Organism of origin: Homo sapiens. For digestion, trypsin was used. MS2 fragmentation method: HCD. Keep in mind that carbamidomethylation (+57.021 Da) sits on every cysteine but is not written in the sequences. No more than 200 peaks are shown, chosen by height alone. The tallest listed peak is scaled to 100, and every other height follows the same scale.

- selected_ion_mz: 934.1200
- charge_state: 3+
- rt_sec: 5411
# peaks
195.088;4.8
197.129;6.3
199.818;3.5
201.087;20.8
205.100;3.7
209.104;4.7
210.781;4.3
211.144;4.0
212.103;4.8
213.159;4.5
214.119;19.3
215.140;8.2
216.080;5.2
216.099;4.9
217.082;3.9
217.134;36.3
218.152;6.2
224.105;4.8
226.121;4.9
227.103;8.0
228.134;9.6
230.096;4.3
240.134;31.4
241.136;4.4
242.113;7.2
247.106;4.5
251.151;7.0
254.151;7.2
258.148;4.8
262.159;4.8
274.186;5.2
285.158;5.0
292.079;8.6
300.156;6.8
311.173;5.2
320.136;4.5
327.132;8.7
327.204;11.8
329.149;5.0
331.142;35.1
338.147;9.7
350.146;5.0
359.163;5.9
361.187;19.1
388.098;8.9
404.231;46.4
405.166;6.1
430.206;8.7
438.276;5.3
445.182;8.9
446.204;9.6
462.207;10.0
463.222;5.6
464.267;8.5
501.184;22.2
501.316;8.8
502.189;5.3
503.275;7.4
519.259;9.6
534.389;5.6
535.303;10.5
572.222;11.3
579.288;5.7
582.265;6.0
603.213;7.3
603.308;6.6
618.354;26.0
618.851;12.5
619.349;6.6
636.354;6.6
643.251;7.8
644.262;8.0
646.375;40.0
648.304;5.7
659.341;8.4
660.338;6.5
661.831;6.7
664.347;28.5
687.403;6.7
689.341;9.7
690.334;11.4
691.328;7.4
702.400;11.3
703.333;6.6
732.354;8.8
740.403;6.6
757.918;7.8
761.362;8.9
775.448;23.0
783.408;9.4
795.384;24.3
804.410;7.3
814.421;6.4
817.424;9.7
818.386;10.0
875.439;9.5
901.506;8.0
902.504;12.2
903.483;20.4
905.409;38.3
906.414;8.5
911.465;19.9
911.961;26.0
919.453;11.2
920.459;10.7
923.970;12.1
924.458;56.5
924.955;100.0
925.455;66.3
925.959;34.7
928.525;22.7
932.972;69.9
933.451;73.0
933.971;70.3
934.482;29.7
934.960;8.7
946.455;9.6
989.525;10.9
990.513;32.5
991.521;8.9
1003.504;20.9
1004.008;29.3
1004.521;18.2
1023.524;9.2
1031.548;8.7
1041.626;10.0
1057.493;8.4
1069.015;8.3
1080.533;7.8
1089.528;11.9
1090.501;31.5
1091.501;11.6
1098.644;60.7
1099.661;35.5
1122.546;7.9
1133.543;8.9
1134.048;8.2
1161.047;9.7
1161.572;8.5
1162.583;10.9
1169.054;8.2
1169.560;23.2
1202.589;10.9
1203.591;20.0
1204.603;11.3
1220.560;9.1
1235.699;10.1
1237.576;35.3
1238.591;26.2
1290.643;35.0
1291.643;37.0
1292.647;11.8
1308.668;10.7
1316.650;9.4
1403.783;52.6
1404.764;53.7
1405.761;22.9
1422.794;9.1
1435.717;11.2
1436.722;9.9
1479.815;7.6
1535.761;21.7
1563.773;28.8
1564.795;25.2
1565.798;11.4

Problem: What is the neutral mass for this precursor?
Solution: The m/z less the proton mass (1.00728), all multiplied by 3, is 2799.338 Da.

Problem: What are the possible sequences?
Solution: [Carbamyl]-GILHAEMPCSEEPAHGLQLWVNLR [probable, 90%]

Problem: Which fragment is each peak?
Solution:
ion	m/z
b2	214.119
HAE-H2O internal	320.136
b3	327.204
HAE internal	338.147
b4	464.267
y4	501.316
b5	535.303
PCSEE internal	603.213
y10++	618.354
y10++ M+1	618.851
y10++ M+2	619.349
b6	664.347
y5	687.403
y12++	702.400
y13-H2O++	757.918
b7	795.384
y7	928.525
y16-NH3++	946.455
y17++	1003.504
y17++ M+1	1004.008
y8	1041.626
b19++	1057.493
y18++	1069.015
y9	1098.644
y19++	1133.543
y19++ M+1	1134.048
y20++	1169.054
y10	1235.699
y21++	1237.576
y12	1403.783